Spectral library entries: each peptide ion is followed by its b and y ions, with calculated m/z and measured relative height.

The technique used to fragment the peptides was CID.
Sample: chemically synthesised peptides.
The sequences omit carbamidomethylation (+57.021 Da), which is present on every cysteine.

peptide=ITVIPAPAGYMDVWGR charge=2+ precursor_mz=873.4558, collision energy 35
[
314.207[38] b3
418.220[22] y3
427.292[99] b4
492.224[1] y8²⁺
517.288[18] y4
524.344[12] b5
576.269[52] y10²⁺
595.381[33] b6
611.787[20] y11²⁺
632.315[5] y5
660.314[322] y12²⁺
716.856[109] y13²⁺
763.356[37] y6
763.471[37] b8
766.390[25] y14²⁺
820.493[10] b9
926.419[6] y7
983.556[42] b10
1054.477[3] y9
1114.597[10] b11
1151.530[161] y10
1229.623[13] b12
1319.620[999] y12
1328.692[12] b13
1432.704[18] y13
1514.771[23] b14
1531.773[12] y14
1632.820[2] y15
]

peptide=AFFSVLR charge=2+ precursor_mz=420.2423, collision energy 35
[
175.119[23] y1
219.113[373] b2
288.203[76] y2
311.190[87] y5²⁺
366.181[108] b3
384.724[33] y6²⁺
387.271[74] y3
453.213[34] b4
474.303[251] y4
552.282[26] b5
621.372[999] y5
665.366[21] b6
768.440[6] y6
]

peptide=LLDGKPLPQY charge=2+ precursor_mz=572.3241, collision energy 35
[
182.081[76] y1
227.175[277] b2
264.163[2] b5²⁺
310.140[32] y2
342.202[113] b3
369.231[6] b7²⁺
373.216[6] y6²⁺
399.224[46] b4
407.193[528] y3
459.240[56] y8²⁺
481.787[487] b9²⁺
515.782[128] y9²⁺
520.277[15] y4
527.319[165] b5
617.329[178] y5
624.372[19] b6
737.456[613] b7
745.424[31] y6
802.446[165] y7
834.508[59] b8
917.473[999] y8
962.567[156] b9
1030.557[27] y9
]

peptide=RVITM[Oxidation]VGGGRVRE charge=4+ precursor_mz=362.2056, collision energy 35
[
148.060[16] y1
185.134[4] b3²⁺
187.115[1] y4³⁺
202.119[1] y3²⁺
206.122[1] y5³⁺
225.130[1] y6³⁺
235.658[27] b4²⁺
244.137[7] y7³⁺
256.177[29] b2
277.159[72] y8³⁺
280.169[7] y4²⁺
308.680[10] y5²⁺
309.176[150] b5²⁺
326.171[173] y9³⁺
337.191[99] y6²⁺
359.854[1] y10³⁺
365.701[66] y7²⁺
369.261[120] b3
381.554[9] b11³⁺
387.221[43] b7²⁺
397.549[12] y11³⁺
403.230[17] y3
415.236[999] y8²⁺
415.731[364] b8²⁺
430.571[7] y12³⁺
444.242[40] b9²⁺
470.309[88] b4
488.753[272] y9²⁺
522.293[2] b10²⁺
539.277[43] y10²⁺
617.344[188] b5
645.353[1] y12²⁺
716.412[1] b6
829.464[1] y8
1077.547[1] y10
]

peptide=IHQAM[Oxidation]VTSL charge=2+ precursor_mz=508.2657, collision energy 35
[
219.134[704] y2
225.627[1] b4²⁺
251.150[61] b2
299.144[11] b5²⁺
320.182[309] y3
348.679[51] b6²⁺
379.209[32] b3
399.202[343] b7²⁺
419.250[285] y4
442.718[841] b8²⁺
450.246[193] b4
451.724[125] y8²⁺
566.285[48] y5
597.281[313] b5
637.323[22] y6
696.350[723] b6
765.381[52] y7
797.397[999] b7
884.429[244] b8
902.440[42] y8
]

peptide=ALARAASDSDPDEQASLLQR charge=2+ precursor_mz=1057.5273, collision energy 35
[
303.178[1] y2
412.267[11] b4
416.262[5] y3
483.304[4] b5
528.259[1] b11²⁺
529.346[9] y4
554.341[7] b6
616.378[12] y5
636.315[1] y11²⁺
641.373[7] b7
650.294[1] b13²⁺
687.415[11] y6
714.323[3] b14²⁺
737.344[1] y13²⁺
749.842[3] b15²⁺
756.400[359] b8
815.473[60] y7
816.379[15] y15²⁺
843.432[12] b9
851.898[1] y16²⁺
906.442[1] b18²⁺
944.516[277] y8
958.459[986] b10
965.467[8] y18²⁺
970.471[2] b19²⁺
1022.009[3] y19²⁺
1156.596[999] y10
1170.539[184] b12
1271.623[11] y11
1299.581[41] b13
1358.655[219] y12
1427.640[7] b14
1473.682[8] y13
1498.677[10] b15
1560.714[12] y14
1585.709[5] b16
1631.751[9] y15
1698.793[9] b17
1702.788[12] y16
1811.877[7] b18
1929.926[1] y18
1939.936[10] b19
]

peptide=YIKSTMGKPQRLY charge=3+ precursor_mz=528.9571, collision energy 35
[
182.081[8] y1
203.128[1] b3²⁺
226.137[1] y3²⁺
277.155[76] b2
295.165[3] y2
338.692[273] y5²⁺
402.740[20] y6²⁺
405.250[13] b3
431.251[173] y7²⁺
451.266[19] y3
455.247[62] b8²⁺
492.282[27] b4
496.771[40] y8²⁺
503.773[7] b9²⁺
547.295[103] y9²⁺
567.802[5] b10²⁺
579.325[42] y4
590.811[502] y10²⁺
593.329[16] b5
645.853[103] b11²⁺
654.858[999] y11²⁺
676.378[750] y5
702.395[26] b12²⁺
711.400[139] y12²⁺
724.370[59] b6
781.391[61] b7
804.473[9] y6
861.494[28] y7
909.486[60] b8
992.535[7] y8
1093.582[2] y9
1180.614[5] y10
]

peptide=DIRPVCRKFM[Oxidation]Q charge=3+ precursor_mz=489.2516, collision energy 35
[
147.076[103] y1
193.113[1] b3²⁺
229.118[45] b2
241.640[3] b4²⁺
285.141[1] y4²⁺
291.174[10] b5²⁺
294.112[61] y2
363.192[14] y5²⁺
371.189[24] b6²⁺
385.219[71] b3
441.180[149] y3
443.207[26] y6²⁺
449.240[127] b7²⁺
482.272[39] b4
513.287[175] b8²⁺
541.268[115] y8²⁺
569.275[158] y4
581.341[50] b5
586.821[225] b9²⁺
619.318[147] y9²⁺
660.339[999] b10²⁺
725.376[14] y5
741.371[7] b6
885.407[4] y6
897.472[4] b7
1025.567[1] b8
1081.528[1] y8
]

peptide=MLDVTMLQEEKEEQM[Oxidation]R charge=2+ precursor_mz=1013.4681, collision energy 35
[
322.154[22] y2
360.159[313] b3
450.213[195] y3
459.227[57] b4
560.275[104] b5
579.255[429] y4
668.314[19] y10²⁺
691.315[272] b6
708.298[440] y5
724.344[8] b12²⁺
733.834[58] y11²⁺
784.358[295] y12²⁺
788.865[112] b13²⁺
804.399[180] b7
833.892[999] y13²⁺
836.393[610] y6
891.406[295] y14²⁺
926.412[9] b15²⁺
932.458[238] b8
965.436[601] y7
1061.501[154] b9
1094.478[523] y8
1190.543[146] b10
1222.537[713] y9
1318.638[104] b11
1335.621[827] y10
1447.681[239] b12
1466.661[391] y11
1567.709[369] y12
1576.723[256] b13
1666.777[10] y13
1704.782[42] b14
1851.817[62] b15
]

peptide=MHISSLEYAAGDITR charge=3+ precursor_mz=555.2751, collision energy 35
[
175.119[45] y1
195.129[1] y3²⁺
235.115[28] b4²⁺
269.107[14] b2
276.167[105] y2
278.631[3] b5²⁺
281.153[2] y5²⁺
316.672[70] y6²⁺
352.190[80] y7²⁺
382.191[22] b3
389.251[299] y3
399.694[58] b7²⁺
433.722[180] y8²⁺
469.223[35] b4
481.226[245] b8²⁺
504.278[262] y4
516.745[999] b9²⁺
554.785[1] y10²⁺
561.299[770] y5
580.774[295] b11²⁺
598.301[3] y11²⁺
632.336[781] y6
638.287[146] b12²⁺
669.339[46] b6
694.829[260] b13²⁺
698.359[20] y13²⁺
703.373[260] y7
745.353[183] b14²⁺
766.889[24] y14²⁺
798.381[176] b7
866.437[54] y8
961.445[103] b8
995.479[2] y9
1032.482[52] b9
1103.519[1] b10
1275.567[2] b12
1282.627[1] y12
1388.651[1] b13
]